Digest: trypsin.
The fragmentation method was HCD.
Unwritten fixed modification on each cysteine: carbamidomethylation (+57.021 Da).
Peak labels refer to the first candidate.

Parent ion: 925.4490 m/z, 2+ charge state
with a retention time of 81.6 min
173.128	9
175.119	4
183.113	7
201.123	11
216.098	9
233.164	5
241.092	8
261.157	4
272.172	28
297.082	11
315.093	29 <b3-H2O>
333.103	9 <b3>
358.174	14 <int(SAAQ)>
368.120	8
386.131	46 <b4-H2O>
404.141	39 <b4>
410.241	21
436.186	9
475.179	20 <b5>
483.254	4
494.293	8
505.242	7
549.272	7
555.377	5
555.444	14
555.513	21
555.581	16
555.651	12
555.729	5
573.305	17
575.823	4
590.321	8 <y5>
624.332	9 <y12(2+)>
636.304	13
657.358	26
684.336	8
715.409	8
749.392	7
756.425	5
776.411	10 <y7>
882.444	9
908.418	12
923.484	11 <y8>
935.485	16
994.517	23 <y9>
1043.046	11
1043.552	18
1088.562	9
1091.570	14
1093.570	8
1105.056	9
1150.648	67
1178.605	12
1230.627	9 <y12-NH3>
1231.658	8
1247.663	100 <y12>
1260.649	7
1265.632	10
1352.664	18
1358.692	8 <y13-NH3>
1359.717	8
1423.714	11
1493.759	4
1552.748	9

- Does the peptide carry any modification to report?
  Yes: carbamylation on the N-terminus.

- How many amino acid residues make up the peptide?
  It has 18 residues.

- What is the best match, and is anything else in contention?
  (+43.01)-DSSAAQPGVAFSVDNTIK, probability 0.99

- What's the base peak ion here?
  The signal at m/z 1247.663 corresponds to y12, namely the last 12 residues (PGVAFSVDNTIK), charge 1+.

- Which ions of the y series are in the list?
  y5, y7, y8, y9 and y12.

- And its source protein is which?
  Leucine-rich repeat protein SHOC-2 (SHOC2, Q9UQ13), residues 56 to 73.

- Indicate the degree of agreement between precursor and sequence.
  By calculation the m/z is 925.4500, which means an error of -1.0 ppm.